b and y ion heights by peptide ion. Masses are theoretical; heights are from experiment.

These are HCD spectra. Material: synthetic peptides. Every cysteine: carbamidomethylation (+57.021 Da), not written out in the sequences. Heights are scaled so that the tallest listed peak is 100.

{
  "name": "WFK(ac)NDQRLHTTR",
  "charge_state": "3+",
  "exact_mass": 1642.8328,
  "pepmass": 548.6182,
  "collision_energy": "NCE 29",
  "ions": {"175.119": [5, "y(1)"], "334.155": [3, "b(2)"], "377.214": [5, "y(3)"], "456.262": [62, "y(7)(2+)"], "504.261": [5, "b(3)"], "513.776": [6, "y(8)(2+)"], "514.273": [6, "y(4)"], "570.797": [26, "y(9)(2+)"], "627.357": [3, "y(5)"], "655.850": [92, "y(10)(2+)"], "729.384": [100, "y(11)(2+)"], "733.330": [2, "b(5)"]}
}

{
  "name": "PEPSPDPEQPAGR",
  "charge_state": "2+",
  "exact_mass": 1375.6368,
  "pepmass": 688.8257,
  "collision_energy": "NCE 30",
  "ions": {"227.103": [44, "b(2)"], "232.140": [2, "y(2)"], "324.155": [3, "b(3)"], "377.696": [21, "y(7)(2+)"], "400.230": [16, "y(4)"], "411.187": [10, "b(4)"], "435.209": [3, "y(8)(2+)"], "483.736": [76, "y(9)(2+)"], "527.252": [19, "y(10)(2+)"], "528.289": [8, "y(5)"], "575.778": [100, "y(11)(2+)"], "623.267": [8, "b(6)"], "640.299": [4, "y(12)(2+)"], "657.331": [1, "y(6)"], "754.384": [89, "y(7)"], "869.411": [6, "y(8)"], "966.464": [46, "y(9)"], "1053.496": [11, "y(10)"], "1150.549": [56, "y(11)"], "1279.591": [2, "y(12)"]}
}

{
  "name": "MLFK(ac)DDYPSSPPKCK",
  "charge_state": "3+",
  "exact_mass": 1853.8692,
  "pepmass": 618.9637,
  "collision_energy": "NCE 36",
  "ions": {"147.113": [5, "y(1)"], "245.132": [24, "b(2)"], "307.143": [16, "y(2)"], "315.176": [15, "y(5)(2+)"], "358.692": [2, "y(6)(2+)"], "392.200": [5, "b(3)"], "435.238": [6, "y(3)"], "450.734": [21, "y(8)(2+)"], "532.291": [30, "y(4)"], "562.306": [4, "b(4)"], "629.344": [100, "y(5)"], "647.293": [2, "y(11)(2+)"], "677.333": [4, "b(5)"], "716.376": [26, "y(6)"], "732.345": [6, "y(12)(2+)"], "792.360": [10, "b(6)"], "803.408": [24, "y(7)"], "805.880": [2, "y(13)(2+)"], "900.461": [56, "y(8)"], "955.423": [4, "b(7)"], "1063.524": [9, "y(9)"], "1178.551": [4, "y(10)"], "1293.578": [11, "y(11)"]}
}

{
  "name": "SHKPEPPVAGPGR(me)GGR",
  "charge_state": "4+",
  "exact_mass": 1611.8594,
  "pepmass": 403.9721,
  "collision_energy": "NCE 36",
  "ions": {"225.098": [45, "b(2)"], "225.627": [3, "b(4)(2+)"], "290.148": [1, "b(5)(2+)"], "307.180": [6, "y(6)(2+)"], "313.182": [5, "y(10)(3+)"], "335.691": [14, "y(7)(2+)"], "338.674": [12, "b(6)(2+)"], "345.533": [4, "y(11)(3+)"], "353.193": [8, "b(3)"], "371.209": [65, "y(8)(2+)"], "387.201": [6, "b(7)(2+)"], "420.744": [42, "y(9)(2+)"], "450.246": [5, "b(4)"], "461.249": [2, "b(14)(3+)"], "469.270": [100, "y(10)(2+)"], "509.283": [3, "y(15)(3+)"], "517.796": [15, "y(11)(2+)"], "579.289": [6, "b(5)"], "613.353": [2, "y(6)"], "630.844": [1, "y(13)(2+)"], "670.374": [5, "y(7)"], "676.341": [3, "b(6)"], "741.411": [4, "y(8)"], "840.480": [1, "y(9)"]}
}

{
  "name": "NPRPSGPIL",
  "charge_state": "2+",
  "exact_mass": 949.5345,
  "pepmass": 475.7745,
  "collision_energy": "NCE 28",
  "ions": {"132.102": [31, "y(1)"], "245.186": [4, "y(2)"], "305.159": [5, "b(6)(2+)"], "342.239": [9, "y(3)"], "353.685": [95, "b(7)(2+)"], "368.204": [7, "b(3)"], "410.227": [11, "b(8)(2+)"], "418.753": [5, "y(8)(2+)"], "552.289": [2, "b(5)"], "583.345": [5, "y(6)"], "609.310": [100, "b(6)"], "739.446": [3, "y(7)"], "819.447": [43, "b(8)"]}
}

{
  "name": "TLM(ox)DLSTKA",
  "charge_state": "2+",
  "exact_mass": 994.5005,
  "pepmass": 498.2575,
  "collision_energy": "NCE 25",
  "ions": {"215.139": [35, "b(2)"], "218.150": [6, "y(2)"], "319.198": [4, "y(3)"], "362.174": [5, "b(3)"], "391.192": [13, "y(7)(2+)"], "406.230": [12, "y(4)"], "447.734": [18, "y(8)(2+)"], "453.734": [4, "b(8)(2+)"], "477.201": [5, "b(4)"], "519.314": [7, "y(5)"], "590.285": [5, "b(5)"], "634.341": [26, "y(6)"], "677.317": [2, "b(6)"], "778.365": [2, "b(7)"], "781.376": [100, "y(7)"], "894.460": [3, "y(8)"]}
}

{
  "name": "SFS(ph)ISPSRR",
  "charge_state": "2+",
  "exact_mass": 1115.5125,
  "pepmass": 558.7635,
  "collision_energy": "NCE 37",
  "ions": {"175.119": [100, "y(1)"], "235.108": [23, "b(2)"], "258.156": [31, "y(4)(2+)"], "301.672": [47, "y(5)(2+)"], "358.214": [36, "y(6)(2+)"], "515.305": [49, "y(4)"], "602.337": [61, "y(5)"], "715.421": [31, "y(6)"]}
}

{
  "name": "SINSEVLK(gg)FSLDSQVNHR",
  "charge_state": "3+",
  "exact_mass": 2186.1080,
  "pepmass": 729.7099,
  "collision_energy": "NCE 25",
  "ions": {"175.119": [7, "y(1)"], "201.123": [47, "b(2)"], "312.178": [5, "y(2)"], "315.166": [19, "b(3)"], "370.694": [9, "y(6)(2+)"], "402.198": [7, "b(4)"], "426.221": [12, "y(3)"], "428.207": [4, "y(7)(2+)"], "484.749": [5, "y(8)(2+)"], "525.289": [10, "y(4)"], "528.265": [8, "y(9)(2+)"], "531.241": [7, "b(5)"], "601.799": [14, "y(10)(2+)"], "630.309": [6, "b(6)"], "653.348": [4, "y(5)"], "722.868": [31, "y(11)(2+)"], "724.375": [36, "b(12)(2+)"], "740.380": [17, "y(6)"], "743.393": [3, "b(7)"], "779.410": [33, "y(12)(2+)"], "828.944": [36, "y(13)(2+)"], "831.920": [1, "b(14)(2+)"], "855.407": [17, "y(7)"], "893.466": [24, "y(14)(2+)"], "936.982": [41, "y(15)(2+)"], "938.476": [11, "b(16)(2+)"], "968.491": [8, "y(8)"], "994.003": [100, "y(16)(2+)"], "1055.523": [13, "y(9)"], "1132.600": [3, "b(9)"], "1202.591": [12, "y(10)"], "1444.729": [2, "y(11)"]}
}